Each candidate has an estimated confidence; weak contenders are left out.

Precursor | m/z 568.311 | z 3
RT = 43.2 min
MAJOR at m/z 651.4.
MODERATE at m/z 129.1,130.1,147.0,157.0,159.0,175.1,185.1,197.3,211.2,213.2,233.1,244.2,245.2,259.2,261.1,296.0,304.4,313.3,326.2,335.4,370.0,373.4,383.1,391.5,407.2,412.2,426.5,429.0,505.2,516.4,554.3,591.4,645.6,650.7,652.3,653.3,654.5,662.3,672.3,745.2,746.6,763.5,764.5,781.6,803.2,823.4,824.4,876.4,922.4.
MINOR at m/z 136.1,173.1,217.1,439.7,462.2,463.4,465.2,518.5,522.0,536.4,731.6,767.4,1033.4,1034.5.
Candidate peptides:
  KKLPSVQVGDPFMEK	0.99
Modifications: none
Theoretical neutral mass: 1701.9124 Da
Intensity explained: 34%
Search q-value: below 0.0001
Protein match: Phosphoribosylformylglycinamidine synthase subunit PurL (purL, I7GEW9)
Order taken from the database: K1-Q7, G9-D10, P11-F12, M13-E14
Interpreted peaks: 147.0 -> y1, 407.2 -> y3, 651.4 -> y5, 326.2 -> y5^2, 823.4 -> y7, 412.2 -> y7^2, 922.4 -> y8, 781.6 -> b7, 391.5 -> b7^2, 259.2 -> y2-NH3, 129.1 -> y1-H2O or b2^2, 554.3 -> y4 or b5, 652.3 -> y5 iso1, 824.4 -> y7 iso1

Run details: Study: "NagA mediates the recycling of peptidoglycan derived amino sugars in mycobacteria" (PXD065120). Biological source: Mycolicibacterium smegmatis. The sample: material: whole cells; medium: Middlebrook 7H9; time: mid-exponential phase (OD600 0.8); genotype: nagA deletion mutant. Proteolysis: trypsin. Instrument of acquisition: Orbitrap Fusion. Fragments were measured at unit resolution, so match them within 0.5 m/z.